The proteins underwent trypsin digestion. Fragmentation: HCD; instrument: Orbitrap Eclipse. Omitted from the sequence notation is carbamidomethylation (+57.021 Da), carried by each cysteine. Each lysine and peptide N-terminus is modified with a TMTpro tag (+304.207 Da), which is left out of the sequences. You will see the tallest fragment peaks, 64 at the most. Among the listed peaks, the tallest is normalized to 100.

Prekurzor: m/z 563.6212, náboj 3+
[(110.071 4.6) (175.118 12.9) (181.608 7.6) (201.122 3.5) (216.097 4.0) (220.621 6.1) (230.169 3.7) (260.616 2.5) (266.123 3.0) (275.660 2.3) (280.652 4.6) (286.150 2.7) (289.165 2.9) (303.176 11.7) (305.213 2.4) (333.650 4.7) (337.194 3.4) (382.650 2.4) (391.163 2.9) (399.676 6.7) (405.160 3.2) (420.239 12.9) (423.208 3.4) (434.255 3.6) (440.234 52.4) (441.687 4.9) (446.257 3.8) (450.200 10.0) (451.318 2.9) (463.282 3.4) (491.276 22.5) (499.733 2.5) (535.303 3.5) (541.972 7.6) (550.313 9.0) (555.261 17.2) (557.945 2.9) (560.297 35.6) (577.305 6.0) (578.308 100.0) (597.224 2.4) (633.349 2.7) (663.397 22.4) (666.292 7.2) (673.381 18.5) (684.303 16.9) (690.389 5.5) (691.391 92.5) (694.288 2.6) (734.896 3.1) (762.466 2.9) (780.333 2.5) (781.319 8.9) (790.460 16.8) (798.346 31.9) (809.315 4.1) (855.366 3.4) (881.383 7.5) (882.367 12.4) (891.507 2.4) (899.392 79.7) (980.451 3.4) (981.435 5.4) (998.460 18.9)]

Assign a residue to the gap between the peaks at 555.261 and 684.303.
Subtraction gives 129.042, which matches the residue mass of glutamate (E) (129.043).

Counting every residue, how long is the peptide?
12 residues in total.

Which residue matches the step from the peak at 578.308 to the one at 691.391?
The spacing comes out at 113.083. That corresponds to leucine or isoleucine (L/I), residue mass 113.084.

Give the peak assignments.
* 175.118 = y1
* 303.176 = y2
* 440.234 = y3
* 220.621 = y3 2+
* 555.261 = y4
* 684.303 = y5
* 798.346 = y6
* 399.676 = y6 2+
* 899.392 = y7
* 450.200 = y7 2+
* 998.460 = y8
* 499.733 = y8 2+
* 420.239 = b1
* 491.276 = b2
* 578.308 = b3
* 691.391 = b4
* 790.460 = b5
* 891.507 = b6
* 286.150 = y2-NH3
* 423.208 = y3-NH3
* 666.292 = y5-H2O
* 333.650 = y5-H2O 2+
* 780.333 = y6-H2O
* 781.319 = y6-NH3
* 391.163 = y6-NH3 2+
* 881.383 = y7-H2O
* 882.367 = y7-NH3
* 441.687 = y7-NH3 2+
* 980.451 = y8-H2O
* 981.435 = y8-NH3
* 560.297 = b3-H2O
* 673.381 = b4-H2O
* 463.282 = a2
* 550.313 = a3
* 663.397 = a4
* 762.466 = a5
* 557.945 = precursor-NH3 3+
* 201.122 = int. SL
* 216.097 = int. TN
* 266.123 = int. HQ
* 110.071 = Imm-H
* 305.213 = intact tag

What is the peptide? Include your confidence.
DASLVTNEDHQR
Conf.: 0.99

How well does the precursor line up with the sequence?
Calculated m/z: 563.6223; error: -1.9 ppm.